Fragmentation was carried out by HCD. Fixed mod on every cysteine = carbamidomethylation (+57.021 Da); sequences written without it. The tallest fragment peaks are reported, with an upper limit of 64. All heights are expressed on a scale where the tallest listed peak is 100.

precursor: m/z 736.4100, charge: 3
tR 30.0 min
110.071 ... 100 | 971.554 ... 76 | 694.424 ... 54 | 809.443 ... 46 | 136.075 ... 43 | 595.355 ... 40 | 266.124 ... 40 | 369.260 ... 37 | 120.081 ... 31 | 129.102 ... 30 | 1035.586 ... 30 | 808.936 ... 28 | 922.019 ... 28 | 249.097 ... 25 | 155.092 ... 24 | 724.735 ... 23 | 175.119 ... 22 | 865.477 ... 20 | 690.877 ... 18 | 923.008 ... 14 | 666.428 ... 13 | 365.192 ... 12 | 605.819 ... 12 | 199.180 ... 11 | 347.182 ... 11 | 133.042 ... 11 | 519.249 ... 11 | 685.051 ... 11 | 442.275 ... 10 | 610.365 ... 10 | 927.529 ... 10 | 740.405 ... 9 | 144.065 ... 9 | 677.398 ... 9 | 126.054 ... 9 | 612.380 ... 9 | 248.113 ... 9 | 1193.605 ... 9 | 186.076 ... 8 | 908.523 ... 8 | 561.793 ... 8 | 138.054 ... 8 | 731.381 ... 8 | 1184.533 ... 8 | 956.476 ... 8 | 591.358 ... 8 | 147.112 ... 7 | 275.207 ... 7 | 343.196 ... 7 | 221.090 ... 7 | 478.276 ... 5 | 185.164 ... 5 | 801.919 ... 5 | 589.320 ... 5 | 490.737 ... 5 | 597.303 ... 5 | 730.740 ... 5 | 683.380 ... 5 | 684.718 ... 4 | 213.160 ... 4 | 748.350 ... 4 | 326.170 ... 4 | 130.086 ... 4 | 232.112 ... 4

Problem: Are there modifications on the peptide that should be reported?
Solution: No.

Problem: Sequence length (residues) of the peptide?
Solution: Its length is 19 residues.

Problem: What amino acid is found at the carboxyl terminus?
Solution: It is arginine (R).

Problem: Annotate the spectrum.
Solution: 175.119 (y1); 731.381 (y6); 605.819 (y10^2); 690.877 (y12^2); 740.405 (y13^2); 808.936 (y14^2); 865.477 (y15^2); 922.019 (y16^2); 971.554 (y17^2); 1035.586 (y18^2); 266.124 (b2); 365.192 (b3); 478.276 (b4); 591.358 (b5); 1193.605 (y10-17); 597.303 (y10-17^2); 248.113 (b2-18); 249.097 (b2-17); 347.182 (b3-18); 730.740 (precursor-17^3); 185.164 (internal VL-28); 213.160 (internal VL); 326.170 (internal EPV); 110.071 (imm(H)); 133.042 (imm(C(cam))); 809.443 (y14^2 M+1)

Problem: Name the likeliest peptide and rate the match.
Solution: HQVLLHVGLPPREPVLSCR (99%)